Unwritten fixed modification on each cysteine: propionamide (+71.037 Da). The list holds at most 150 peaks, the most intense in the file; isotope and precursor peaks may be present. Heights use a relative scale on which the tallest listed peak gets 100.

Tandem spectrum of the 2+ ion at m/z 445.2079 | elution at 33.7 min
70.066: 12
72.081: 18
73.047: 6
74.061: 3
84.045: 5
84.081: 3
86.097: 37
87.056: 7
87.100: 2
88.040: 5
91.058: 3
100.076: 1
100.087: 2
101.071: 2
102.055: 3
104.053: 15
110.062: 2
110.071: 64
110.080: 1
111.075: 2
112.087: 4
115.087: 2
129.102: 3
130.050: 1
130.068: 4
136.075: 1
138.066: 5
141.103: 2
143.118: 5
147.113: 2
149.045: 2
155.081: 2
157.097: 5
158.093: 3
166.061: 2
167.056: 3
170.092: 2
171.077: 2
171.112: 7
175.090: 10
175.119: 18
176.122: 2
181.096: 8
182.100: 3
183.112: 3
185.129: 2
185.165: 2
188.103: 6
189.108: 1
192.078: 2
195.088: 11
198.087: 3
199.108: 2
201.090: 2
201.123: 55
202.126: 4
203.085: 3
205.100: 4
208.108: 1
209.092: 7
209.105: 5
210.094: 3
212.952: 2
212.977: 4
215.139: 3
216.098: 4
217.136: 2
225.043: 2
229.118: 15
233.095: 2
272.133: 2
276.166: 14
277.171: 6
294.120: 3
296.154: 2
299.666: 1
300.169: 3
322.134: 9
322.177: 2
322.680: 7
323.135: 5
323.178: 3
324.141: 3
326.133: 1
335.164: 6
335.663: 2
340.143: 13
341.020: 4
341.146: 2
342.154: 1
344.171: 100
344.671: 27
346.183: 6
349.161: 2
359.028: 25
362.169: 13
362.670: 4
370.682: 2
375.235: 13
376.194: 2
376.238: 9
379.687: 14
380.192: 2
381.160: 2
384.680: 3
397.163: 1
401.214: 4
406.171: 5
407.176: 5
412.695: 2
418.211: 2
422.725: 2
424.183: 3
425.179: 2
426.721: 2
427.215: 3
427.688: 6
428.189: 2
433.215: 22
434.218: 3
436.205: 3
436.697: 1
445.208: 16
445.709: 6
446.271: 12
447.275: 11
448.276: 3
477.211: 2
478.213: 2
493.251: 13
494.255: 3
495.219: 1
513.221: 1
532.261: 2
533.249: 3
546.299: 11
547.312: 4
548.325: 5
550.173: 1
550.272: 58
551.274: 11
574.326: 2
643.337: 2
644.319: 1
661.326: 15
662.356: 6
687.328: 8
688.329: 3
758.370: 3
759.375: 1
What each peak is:
mz,ion
87.056,immonium N
104.053,immonium M
110.071,immonium H
111.075,immonium H 13C
112.087,immonium R-NH3
158.093,y1-NH3
175.090,a2
175.119,y1
176.122,y1 13C
195.088,int HG
203.085,b2
272.133,y2-NH3
322.134,b3-H2O
323.135,b3-H2O 13C
340.143,b3
341.146,b3 13C
342.154,int HGF
344.171,y6++
344.671,y6++ 13C
346.183,y3
379.687,y7++
380.192,y7++ 13C
397.163,b4
436.205,parent-H2O++
436.697,parent-NH3++
445.208,parent++
445.709,parent++ 13C
493.251,y4
494.255,y4 13C
533.249,y5-NH3
550.272,y5
551.274,y5 13C
687.328,y6
688.329,y6 13C
758.370,y7
759.375,y7 13C
What it could be:
1. MAHGFGNR, confident
Calculated mass: 888.4025 Da
Precursor mass error: -1.4 ppm
Intensity explained: 44%
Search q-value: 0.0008
Specificity: one end was not made by the enzyme

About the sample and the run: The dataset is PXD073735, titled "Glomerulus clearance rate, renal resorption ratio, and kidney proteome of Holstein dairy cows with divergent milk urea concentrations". Origin (species): Bos taurus. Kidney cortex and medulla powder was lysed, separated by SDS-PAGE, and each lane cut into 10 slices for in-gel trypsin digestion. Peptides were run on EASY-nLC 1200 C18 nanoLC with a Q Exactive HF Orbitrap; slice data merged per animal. The sample: strain: German Holstein; material: kidney cortex and medulla; medium: total mixed ration, 15% crude protein. The proteins underwent trypsin digestion. Tandem mass spectra were obtained on Q Exactive HF.